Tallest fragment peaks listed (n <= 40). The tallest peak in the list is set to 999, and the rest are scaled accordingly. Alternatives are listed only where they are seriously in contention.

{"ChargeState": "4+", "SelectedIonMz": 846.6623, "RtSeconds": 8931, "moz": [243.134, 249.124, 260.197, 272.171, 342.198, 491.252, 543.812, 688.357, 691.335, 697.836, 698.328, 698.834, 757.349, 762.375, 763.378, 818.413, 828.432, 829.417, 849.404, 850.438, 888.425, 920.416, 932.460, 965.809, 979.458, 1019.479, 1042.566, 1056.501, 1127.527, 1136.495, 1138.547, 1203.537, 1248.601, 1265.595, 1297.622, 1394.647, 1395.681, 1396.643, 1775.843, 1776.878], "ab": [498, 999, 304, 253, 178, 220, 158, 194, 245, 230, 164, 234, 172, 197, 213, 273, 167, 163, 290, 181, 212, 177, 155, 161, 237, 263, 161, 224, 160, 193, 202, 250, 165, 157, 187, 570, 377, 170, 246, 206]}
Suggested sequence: TFIEVYLEDYHVVPFHPGLGSFVSC[+57.0215]DDLK
P(correct): 60%
Alternatives: none of these [40%]
Neutral mass: 3382.620 Da
Explained peaks: 249.12 [b2+], 260.20 [y2+], 491.25 [b4+], 697.84 [y13++], 888.43 [y16++], 1297.62 [y12+], 1775.84 [y16+]

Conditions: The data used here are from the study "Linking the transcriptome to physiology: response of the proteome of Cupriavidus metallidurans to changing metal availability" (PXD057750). Origin (species): Cupriavidus metallidurans CH34. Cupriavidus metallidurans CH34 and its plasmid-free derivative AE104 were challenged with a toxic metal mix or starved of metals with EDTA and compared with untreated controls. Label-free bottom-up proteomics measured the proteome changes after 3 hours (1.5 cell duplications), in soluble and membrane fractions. Experimental condition: medium: Tris-buffered mineral salt medium with sodium gluconate. Proteolysis: trypsin. The measurements used Orbitrap Exploris 480 as the mass spectrometer and HCD for fragmentation.